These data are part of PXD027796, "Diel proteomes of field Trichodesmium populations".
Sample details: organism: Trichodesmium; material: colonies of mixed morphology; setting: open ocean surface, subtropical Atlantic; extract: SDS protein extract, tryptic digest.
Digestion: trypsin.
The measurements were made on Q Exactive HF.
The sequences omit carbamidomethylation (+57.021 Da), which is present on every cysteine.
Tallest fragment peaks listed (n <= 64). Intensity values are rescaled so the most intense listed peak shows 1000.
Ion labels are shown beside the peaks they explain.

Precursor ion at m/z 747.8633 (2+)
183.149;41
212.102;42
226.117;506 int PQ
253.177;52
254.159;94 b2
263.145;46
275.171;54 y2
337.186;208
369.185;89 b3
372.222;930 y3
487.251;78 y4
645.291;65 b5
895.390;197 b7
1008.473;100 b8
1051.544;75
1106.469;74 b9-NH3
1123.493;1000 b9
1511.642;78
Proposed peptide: RPDFESYIDPQK (very high, 99%)
PTMs: none; Molecular formula: C67H99N17O22; Calculated mass: 1493.7151 Da; Error: -2.0 ppm; Cleavages seen: 7 of 11; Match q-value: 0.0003; Residues the ladder does not order: R1-P2, F4-E5, S6-Y7, Q11-K12